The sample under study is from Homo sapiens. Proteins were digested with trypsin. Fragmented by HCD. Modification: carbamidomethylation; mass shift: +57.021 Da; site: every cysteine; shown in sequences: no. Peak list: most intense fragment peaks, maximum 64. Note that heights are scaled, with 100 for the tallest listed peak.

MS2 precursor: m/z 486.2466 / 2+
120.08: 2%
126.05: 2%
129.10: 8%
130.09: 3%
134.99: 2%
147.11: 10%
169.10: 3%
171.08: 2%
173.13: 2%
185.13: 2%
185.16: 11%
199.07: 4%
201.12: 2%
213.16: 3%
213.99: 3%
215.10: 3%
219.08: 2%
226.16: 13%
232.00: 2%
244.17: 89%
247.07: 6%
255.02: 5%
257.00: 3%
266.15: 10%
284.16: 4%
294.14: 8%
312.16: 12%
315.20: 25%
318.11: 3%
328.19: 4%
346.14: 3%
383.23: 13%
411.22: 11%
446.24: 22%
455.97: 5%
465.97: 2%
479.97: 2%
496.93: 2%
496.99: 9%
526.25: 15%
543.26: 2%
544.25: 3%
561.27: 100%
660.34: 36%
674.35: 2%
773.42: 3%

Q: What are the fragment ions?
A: 561.27 -> y_5 | 244.17 -> y_2 | 660.34 -> y_6 | 315.20 -> y_3 | 446.24 -> y_4 | 526.25 -> b_5 | 383.23 -> a_4 | 226.16 -> y_2-H2O | 312.16 -> b_3 | 185.16 -> internal LV-CO | 411.22 -> b_4 | 147.11 -> y_1 | 294.14 -> b_3-H2O | 129.10 -> y_1-H2O | 247.07 -> internal DM | 284.16 -> a_3 | 199.07 -> b_2 | 328.19 -> internal LVD | 130.09 -> y_1-NH3 | 773.42 -> y_7 | 169.10 -> internal AP | 215.10 -> internal VD | 346.14 -> internal VDM | 213.16 -> internal LV | 318.11 -> internal DMA | 544.25 -> y_5-NH3 | 171.08 -> a_2 | 219.08 -> internal DM-CO | 201.12 -> internal SL | 173.13 -> internal SL-CO | 543.26 -> y_5-H2O

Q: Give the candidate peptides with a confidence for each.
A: (pyro)-QSLVDMAPK
Confidence: almost certain
Not ruled out: none found

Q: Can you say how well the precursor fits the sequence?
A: The calculated m/z equals 486.2470; accordingly, the error equals -0.7 ppm.

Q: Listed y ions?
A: y1, y2, y3, y4, y5, y6 and y7.